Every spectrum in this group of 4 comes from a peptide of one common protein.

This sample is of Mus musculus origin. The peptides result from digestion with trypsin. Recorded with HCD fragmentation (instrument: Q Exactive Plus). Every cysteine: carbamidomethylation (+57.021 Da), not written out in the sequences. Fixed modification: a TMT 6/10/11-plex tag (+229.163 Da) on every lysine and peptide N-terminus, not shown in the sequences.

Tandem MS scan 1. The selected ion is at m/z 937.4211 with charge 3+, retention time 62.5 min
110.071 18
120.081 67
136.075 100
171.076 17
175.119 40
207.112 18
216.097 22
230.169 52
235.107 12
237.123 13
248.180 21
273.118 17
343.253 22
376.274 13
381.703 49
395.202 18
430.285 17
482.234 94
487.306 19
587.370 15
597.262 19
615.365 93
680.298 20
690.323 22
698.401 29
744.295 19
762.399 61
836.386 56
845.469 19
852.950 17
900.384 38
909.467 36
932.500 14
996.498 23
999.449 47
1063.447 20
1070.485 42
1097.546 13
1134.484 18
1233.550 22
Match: LSGQM[Oxidation]FSTGSGNTYAYGVM[Oxidation]DSGYR 99%
What each peak is: 136.075 (imm. Y), 482.234 (y4), 615.365 (b4), 120.081 (imm. F), 762.399 (b5), 836.386 (y8-CH4SO), 230.169 (whole tag), 999.449 (y9-CH4SO), 1070.485 (y10-CH4SO), 175.119 (y1), 900.384 (y8), 909.467 (b6), 698.401 (b5-CH4SO), 996.498 (b7), 216.097 (internal NT), 343.253 (b1), 1233.550 (y11-CH4SO), 680.298 (y6-CH4SO), 1063.447 (y9), 845.469 (b6-CH4SO), 744.295 (y6), 597.262 (y5), 487.306 (b3), 207.112 (internal FS-CO), 1134.484 (y10), 395.202 (y3), 273.118 (internal SGQ), 430.285 (b2), 587.370 (a4), 932.500 (b7-CH4SO), 1097.546 (b8), 235.107 (internal FS)

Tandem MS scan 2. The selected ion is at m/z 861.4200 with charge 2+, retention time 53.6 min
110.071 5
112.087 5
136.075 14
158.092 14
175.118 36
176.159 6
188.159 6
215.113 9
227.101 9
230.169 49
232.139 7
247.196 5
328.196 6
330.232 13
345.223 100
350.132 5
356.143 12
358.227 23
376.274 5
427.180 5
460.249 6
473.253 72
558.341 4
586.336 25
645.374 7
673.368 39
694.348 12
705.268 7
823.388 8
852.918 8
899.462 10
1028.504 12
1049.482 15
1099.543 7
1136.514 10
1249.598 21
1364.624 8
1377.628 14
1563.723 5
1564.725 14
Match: QDLSPEEAYDLGR 90%
What each peak is: 345.223 (y3), 473.253 (b2), 230.169 (whole tag), 673.368 (b4), 175.118 (y1), 586.336 (b3), 358.227 (b1), 1249.598 (y11), 1049.482 (y9), 136.075 (imm. Y), 158.092 (y1-NH3), 1377.628 (b10), 330.232 (a1), 1028.504 (b7), 694.348 (y6), 356.143 (internal PEE), 1136.514 (y10), 899.462 (b6), 215.113 (y2-NH3), 227.101 (internal PE), 823.388 (y7), 852.918 (p-NH3^2), 1364.624 (y12), 232.139 (y2), 705.268 (internal PEEAYD), 1099.543 (b8), 645.374 (a4), 328.196 (y3-NH3), 460.249 (y4), 112.087 (imm. R-NH3), 350.132 (internal AYD), 427.180 (internal PEEA), 558.341 (a3)

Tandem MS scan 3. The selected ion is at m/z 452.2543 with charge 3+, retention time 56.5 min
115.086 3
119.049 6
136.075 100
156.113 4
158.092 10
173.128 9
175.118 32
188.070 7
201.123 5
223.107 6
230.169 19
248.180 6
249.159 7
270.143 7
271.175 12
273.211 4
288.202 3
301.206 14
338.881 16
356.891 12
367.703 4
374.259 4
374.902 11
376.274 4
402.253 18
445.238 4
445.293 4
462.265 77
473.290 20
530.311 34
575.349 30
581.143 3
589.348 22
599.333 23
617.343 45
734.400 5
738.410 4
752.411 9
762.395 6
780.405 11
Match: ATAGSYISSLR 99%
What each peak is: 136.075 (imm. Y), 462.265 (y4), 617.343 (b5), 530.311 (b4), 175.118 (y1), 575.349 (y5), 599.333 (b5-H2O), 589.348 (a5), 473.290 (b3), 230.169 (whole tag), 402.253 (b2), 301.206 (b1), 271.175 (y2-NH3), 780.405 (b6), 158.092 (y1-NH3), 752.411 (a6), 173.128 (internal IS-CO), 762.395 (b6-H2O), 201.123 (internal IS), 273.211 (a1), 738.410 (y6), 445.293 (a3), 374.259 (a2), 445.238 (y4-NH3), 288.202 (y2)

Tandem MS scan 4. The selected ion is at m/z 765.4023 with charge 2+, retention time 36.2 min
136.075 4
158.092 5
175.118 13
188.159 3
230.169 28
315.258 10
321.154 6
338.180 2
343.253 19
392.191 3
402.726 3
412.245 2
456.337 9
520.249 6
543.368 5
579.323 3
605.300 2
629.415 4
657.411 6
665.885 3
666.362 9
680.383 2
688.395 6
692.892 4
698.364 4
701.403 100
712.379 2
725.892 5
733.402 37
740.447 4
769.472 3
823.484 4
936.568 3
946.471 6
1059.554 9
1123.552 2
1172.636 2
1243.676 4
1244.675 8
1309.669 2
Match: LLSNM[Oxidation]M[Oxidation]LQYR 99%
What each peak is: 733.402 (p-CH4SO^2), 230.169 (whole tag), 343.253 (b1), 175.118 (y1), 315.258 (a1), 456.337 (b2), 657.411 (b4), 321.154 (y2-NH3), 158.092 (y1-NH3), 543.368 (b3), 629.415 (a4), 136.075 (imm. Y), 740.447 (b5-CH4SO), 579.323 (y4), 338.180 (y2), 1123.552 (y9-CH4SO)

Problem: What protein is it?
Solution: Proteasome subunit beta type-8 (Psmb8, P28063).

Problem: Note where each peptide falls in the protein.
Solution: ATAGSYISSLR (92-102), LLSNMMLQYR (154-163), LSGQMFSTGSGNTYAYGVMDSGYR (193-216), QDLSPEEAYDLGR (217-229).

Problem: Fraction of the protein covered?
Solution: Coverage 21% (58/276 residues).